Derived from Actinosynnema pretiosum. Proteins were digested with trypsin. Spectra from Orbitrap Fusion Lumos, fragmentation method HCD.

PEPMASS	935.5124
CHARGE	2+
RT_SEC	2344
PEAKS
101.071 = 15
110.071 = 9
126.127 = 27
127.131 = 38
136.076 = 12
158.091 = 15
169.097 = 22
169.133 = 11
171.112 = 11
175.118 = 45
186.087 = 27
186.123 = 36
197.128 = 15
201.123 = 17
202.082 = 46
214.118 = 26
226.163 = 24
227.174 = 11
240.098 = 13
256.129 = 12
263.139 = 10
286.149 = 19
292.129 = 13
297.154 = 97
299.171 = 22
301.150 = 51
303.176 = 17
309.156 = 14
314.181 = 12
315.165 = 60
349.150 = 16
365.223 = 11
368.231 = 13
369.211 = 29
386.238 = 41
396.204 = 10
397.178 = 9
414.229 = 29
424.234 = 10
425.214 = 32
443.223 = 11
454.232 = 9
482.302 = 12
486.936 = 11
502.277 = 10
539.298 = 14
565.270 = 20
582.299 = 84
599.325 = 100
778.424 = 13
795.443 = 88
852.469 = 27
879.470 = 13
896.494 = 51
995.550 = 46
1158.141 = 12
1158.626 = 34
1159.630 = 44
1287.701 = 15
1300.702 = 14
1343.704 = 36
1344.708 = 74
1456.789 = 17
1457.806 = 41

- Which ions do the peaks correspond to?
  101.071,imm Q
136.076,imm Y
158.091,y1-NH3
169.097,internal PA
169.133,internal PV-CO
171.112,internal LG
175.118,y1
186.087,internal GQ
186.123,internal NV-CO
197.128,internal PV
201.123,b2
202.082,internal SN
214.118,internal NV
263.139,internal YV
286.149,y2-NH3
292.129,internal QY
297.154,b3-H2O
299.171,internal LGQ
301.150,internal SNV
303.176,y2
315.165,b3
349.150,internal GQY
386.238,a4
414.229,b4
425.214,internal PAQQ
502.277,y4
582.299,y5-NH3
599.325,y5
778.424,y14 2+
795.443,y7
879.470,y8-NH3
896.494,y8
995.550,y9
1158.626,y10
1159.630,y10 M+1
1343.704,y12
1456.789,y13

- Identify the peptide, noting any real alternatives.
  LSNVLGQYVTPVPAQQR
Est. probability: 99%

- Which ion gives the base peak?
  The ion y5 accounts for m/z 599.325: the last 5 residues (PAQQR), charge 1+.

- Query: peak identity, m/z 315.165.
  The signal at m/z 315.165 corresponds to b3, namely the first 3 residues (LSN), charge 1+.

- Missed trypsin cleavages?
  No site was missed.

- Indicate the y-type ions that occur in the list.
  y1, y2, y4, y5, y7, y8, y9, y10, y12, y13 and y14.